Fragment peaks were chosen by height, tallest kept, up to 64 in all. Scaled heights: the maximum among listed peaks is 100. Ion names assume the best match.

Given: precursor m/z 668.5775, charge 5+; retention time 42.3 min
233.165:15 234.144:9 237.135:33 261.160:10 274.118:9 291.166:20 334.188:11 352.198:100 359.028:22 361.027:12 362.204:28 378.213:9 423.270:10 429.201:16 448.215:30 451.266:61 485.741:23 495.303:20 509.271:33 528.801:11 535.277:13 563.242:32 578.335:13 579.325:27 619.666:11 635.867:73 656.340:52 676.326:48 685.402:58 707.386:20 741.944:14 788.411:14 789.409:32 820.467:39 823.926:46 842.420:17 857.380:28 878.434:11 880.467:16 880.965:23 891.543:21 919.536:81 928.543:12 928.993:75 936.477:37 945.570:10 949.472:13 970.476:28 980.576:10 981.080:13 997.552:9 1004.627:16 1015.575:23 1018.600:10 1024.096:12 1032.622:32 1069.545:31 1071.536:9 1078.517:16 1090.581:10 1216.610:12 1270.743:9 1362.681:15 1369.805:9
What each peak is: y2 = 234.14; y3 = 291.17; y4 = 362.20; y5 = 509.27; y6 = 656.34; y7 = 842.42; y10 = 1071.54; y13 = 1362.68; y15^2+ = 788.41; y16^2+ = 823.93; y17^2+ = 880.47; y18^2+ = 928.99; y18^3+ = 619.67; b3 = 352.20; b4 = 451.27; b11^2+ = 579.33; b12^2+ = 635.87; b13 = 1369.81; b13^2+ = 685.40; b14^2+ = 741.94; b3-H2O = 334.19; b19-NH3^2+ = 980.58; a4 = 423.27; HV internal = 237.14; SW internal = 274.12; PIAGR internal = 495.30; y17^2+ M+1 = 880.97; b19-NH3^2+ M+1 = 981.08
Peptide call: TIHVPAGRPVELVIPIAGRPPPAASWFFAGSK
Chance of being right: 0.99
Formula: C158H244N42O38; Mass error: +1.8 ppm; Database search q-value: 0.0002; Order taken from the database: T1-H3, P5-E11, G18-R19, A23-S25, S31-K32

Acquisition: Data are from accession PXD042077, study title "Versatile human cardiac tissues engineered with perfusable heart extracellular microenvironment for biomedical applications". Species sampled: Sus scrofa domesticus. Recorded for this sample: material: decellularized heart extracellular matrix hydrogel. Digestion of the proteins employed trypsin. Data were collected with HCD fragmentation on Q Exactive HF.